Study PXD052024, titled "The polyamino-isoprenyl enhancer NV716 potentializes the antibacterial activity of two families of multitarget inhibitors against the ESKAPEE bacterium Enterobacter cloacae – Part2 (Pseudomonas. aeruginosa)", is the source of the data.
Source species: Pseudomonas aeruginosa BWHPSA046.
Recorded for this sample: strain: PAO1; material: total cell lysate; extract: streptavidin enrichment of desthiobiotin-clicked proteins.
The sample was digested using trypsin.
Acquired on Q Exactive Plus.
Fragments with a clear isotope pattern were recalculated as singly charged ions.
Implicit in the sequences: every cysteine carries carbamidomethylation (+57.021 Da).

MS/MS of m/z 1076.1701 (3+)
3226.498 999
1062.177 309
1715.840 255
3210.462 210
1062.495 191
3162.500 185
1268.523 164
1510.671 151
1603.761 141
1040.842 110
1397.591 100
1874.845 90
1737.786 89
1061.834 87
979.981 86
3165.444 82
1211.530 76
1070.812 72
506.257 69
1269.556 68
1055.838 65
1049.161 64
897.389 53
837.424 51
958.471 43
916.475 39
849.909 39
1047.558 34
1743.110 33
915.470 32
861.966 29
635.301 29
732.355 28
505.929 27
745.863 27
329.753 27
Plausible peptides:
* M(ox)RLEK(carb)EIETYHNLLEGGQEDFESSGAGK	30%
* (carb)-M(ox)RLEKEIETYHNLLEGGQEDFESSGAGK	10%
Fragment ions (top candidate): y(6) (506.26) | y(7) (635.30) | b(13)-H2O^2 (849.91) | y(9) (897.39) | b(14)^2 (915.47) | b(15)^2 (979.98) | y(12) (1211.53) | y(13) (1268.52) | y(14) (1397.59) | y(15) (1510.67) | b(12) (1603.76) | y(17) (1737.79) | y(18) (1874.85) | precursor (3226.50)